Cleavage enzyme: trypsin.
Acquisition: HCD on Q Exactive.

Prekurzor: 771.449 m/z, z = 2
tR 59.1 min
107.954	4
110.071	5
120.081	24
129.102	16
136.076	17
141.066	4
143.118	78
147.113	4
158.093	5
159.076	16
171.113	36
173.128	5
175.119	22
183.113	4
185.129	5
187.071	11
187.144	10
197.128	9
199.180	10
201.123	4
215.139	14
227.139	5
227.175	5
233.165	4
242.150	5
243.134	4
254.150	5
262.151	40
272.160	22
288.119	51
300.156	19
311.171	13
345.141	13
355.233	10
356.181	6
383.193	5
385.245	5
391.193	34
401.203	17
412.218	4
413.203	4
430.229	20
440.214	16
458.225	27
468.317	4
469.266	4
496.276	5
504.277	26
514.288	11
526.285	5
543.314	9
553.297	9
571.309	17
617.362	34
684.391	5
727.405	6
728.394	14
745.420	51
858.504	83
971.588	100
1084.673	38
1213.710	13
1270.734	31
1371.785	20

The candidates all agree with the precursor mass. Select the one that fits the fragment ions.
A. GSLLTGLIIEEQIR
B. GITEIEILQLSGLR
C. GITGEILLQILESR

Candidate C. Ion types: b and y; matched: 1 for A, 7 for B and 17 for C.

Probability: 0.99
Ions assigned: 141.066 is int. TG-H2O, 143.118 is a2, 158.093 is y1-NH3, 159.076 is int. TG, 171.113 is b2, 175.119 is y1, 187.071 is int. GE, 187.144 is int. IT-CO, 197.128 is int. IT-H2O, 199.180 is int. IL-CO, 215.139 is int. IT, 227.175 is int. IL, 242.150 is int. LQ, 243.134 is int. EI, 254.150 is b3-H2O, 262.151 is y2, 272.160 is b3, 288.119 is int. TGE, 300.156 is int. GEI, 311.171 is b4-H2O, 355.233 is int. LLQ, 391.193 is y3, 401.203 is int. ITGE, 430.229 is a5, 440.214 is b5-H2O, 458.225 is b5, 468.317 is int. ILLQ, 504.277 is y4, 543.314 is a6, 553.297 is b6-H2O, 571.309 is b6, 617.362 is y5, 684.391 is b7, 727.405 is y6-H2O, 728.394 is y6-NH3, 745.420 is y6, 858.504 is y7, 971.588 is y8, 1084.673 is y9, 1213.710 is y10, 1270.734 is y11, 1371.785 is y12